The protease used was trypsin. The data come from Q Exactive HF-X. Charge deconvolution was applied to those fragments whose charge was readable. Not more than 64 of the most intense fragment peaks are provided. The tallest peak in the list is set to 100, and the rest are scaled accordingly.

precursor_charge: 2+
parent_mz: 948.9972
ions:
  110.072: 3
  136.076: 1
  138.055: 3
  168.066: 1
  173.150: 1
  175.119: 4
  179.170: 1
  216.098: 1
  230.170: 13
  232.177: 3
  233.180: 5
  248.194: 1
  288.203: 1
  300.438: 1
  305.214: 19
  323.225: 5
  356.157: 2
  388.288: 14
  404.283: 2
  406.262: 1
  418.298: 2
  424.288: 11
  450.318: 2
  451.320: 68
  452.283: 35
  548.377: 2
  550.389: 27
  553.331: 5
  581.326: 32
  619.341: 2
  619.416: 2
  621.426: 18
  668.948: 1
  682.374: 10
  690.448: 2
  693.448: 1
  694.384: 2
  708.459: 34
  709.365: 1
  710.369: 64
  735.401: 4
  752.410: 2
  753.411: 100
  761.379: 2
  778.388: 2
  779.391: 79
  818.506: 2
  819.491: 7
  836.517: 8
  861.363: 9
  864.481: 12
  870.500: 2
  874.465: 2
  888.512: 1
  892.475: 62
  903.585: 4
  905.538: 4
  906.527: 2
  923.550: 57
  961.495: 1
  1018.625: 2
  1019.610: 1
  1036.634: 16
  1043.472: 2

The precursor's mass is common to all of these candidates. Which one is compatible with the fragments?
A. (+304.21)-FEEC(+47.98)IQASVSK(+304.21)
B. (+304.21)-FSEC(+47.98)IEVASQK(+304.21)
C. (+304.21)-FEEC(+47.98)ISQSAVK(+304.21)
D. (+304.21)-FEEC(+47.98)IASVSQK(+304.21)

(+304.21)-FEEC(+47.98)ISQSAVK(+304.21) (C). Matched b and y ion counts: 7 for A, 3 for B, 11 for C and 7 for D.

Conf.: probable, 90%
Labelled peaks:
216.098,internal SQ
305.214,cleaved tag
424.288,a1
451.320,y1
452.283,b1
550.389,y2
553.331,a2
581.326,b2
621.426,y3
682.374,a3
690.448,y4-H2O
708.459,y4
710.369,b3
818.506,y5-H2O
819.491,y5-NH3
836.517,y5
861.363,b4
905.538,y6-H2O
906.527,y6-NH3
923.550,y6
1018.625,y7-H2O
1019.610,y7-NH3
1036.634,y7
1043.472,b6-H2O